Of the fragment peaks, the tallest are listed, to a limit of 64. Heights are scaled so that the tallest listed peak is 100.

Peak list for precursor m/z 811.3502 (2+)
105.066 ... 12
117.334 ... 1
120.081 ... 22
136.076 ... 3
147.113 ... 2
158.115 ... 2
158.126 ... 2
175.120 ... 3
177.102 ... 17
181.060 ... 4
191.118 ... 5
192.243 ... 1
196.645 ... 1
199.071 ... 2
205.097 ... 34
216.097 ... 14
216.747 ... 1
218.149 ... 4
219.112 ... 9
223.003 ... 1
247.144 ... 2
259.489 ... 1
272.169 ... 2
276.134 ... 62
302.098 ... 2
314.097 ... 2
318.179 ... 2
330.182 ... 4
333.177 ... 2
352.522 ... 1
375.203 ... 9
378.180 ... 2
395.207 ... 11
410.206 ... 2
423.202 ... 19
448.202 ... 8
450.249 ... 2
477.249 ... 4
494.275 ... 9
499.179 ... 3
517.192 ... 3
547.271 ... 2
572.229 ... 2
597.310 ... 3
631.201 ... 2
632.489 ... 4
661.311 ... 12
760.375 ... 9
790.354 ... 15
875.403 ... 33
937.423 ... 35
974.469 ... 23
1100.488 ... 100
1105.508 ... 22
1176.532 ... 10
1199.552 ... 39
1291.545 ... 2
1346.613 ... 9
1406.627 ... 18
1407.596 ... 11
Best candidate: SQDDAMVDYFFQR
Conf.: 0.99
Modifications: none; Elemental formula: C71H100N18O24S; Calculated mass: 1620.6879 Da; Explained intensity: 30%; Cleavages seen: 9 of 12; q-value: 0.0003; From protein: Pumilio homolog 1 (PUM1, Q14671); Residues: 75-87; Precursor neutral mass: 1620.686 Da
Ions assigned: 120.081 [Imm-F]; 136.076 [Imm-Y]; 175.120 [y1]; 199.071 [b2-NH3]; 216.097 [b2]; 302.098 [internal DDA]; 314.097 [b3-NH3]; 423.202 [internal FFQ]; 450.249 [y3]; 499.179 [b5-H2O]; 517.192 [b5]; 597.310 [y4]; 631.201 [b6-NH3]; 760.375 [y5]; 875.403 [y6]; 974.469 [y7]; 1105.508 [y8]; 1176.532 [y9]; 1406.627 [y11]

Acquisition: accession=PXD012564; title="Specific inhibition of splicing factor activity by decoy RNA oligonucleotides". The sample was sourced from Homo sapiens. The sample: strain: HEK293; material: nuclear extract; extract: biotinylated RNA oligonucleotide pull-down. The proteins had been digested by trypsin. The data come from Q Exactive. Multiply charged fragments may be listed at their singly charged m/z, since the data were charge-deconvoluted.